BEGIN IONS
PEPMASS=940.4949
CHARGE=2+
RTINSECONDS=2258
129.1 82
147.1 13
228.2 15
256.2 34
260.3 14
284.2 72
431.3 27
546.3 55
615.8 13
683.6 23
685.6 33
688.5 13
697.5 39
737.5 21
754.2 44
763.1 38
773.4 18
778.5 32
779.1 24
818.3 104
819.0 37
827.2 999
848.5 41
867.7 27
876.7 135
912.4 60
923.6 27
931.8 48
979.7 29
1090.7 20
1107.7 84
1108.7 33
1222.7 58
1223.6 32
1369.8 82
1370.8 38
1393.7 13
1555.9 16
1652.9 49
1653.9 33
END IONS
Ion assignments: 147.1 y1 +K, 260.3 y2 +L, 737.5 y6, 979.7 y8 +QN, 1107.7 y9 +Q, 1222.7 y10 +D, 1369.8 y11 +F, 685.6 y11²⁺, 1555.9 y12 +W, 778.5 y12²⁺, 1652.9 y13 +P, 827.2 y13²⁺, 876.7 y14²⁺ +V, 228.2 b2 +KV, 773.4 b6, 129.1 y1-H2O, 1090.7 y9-NH3, 818.3 y13-H2O²⁺, 1108.7 y9 M+1, 1223.6 y10 M+1, 1370.8 y11 M+1, 1653.9 y13 M+1
Match: KVPWFDQQNGRTYLK [99%]
Modified residues: none
Calculated monoisotopic mass: 1878.9741 Da
Intensity explained: 75%
Cleavages seen: 10 of 14
Protein match: Histone H1.10 (H1-10, Q92522)
Location: 76-90
Observed mass: 1878.975 Da
Residues whose order the peaks leave open: Q8-N9, G10-Y13

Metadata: Origin (species): Homo sapiens. Conditions of this sample: strain: HEK293T; material: cells; extract: GFP-Trap immunoprecipitate, on-bead tryptic digest. The digest was prepared with trypsin. How were the spectra acquired? On Orbitrap Fusion, using HCD. Fragment m/z values are accurate only to about 0.5.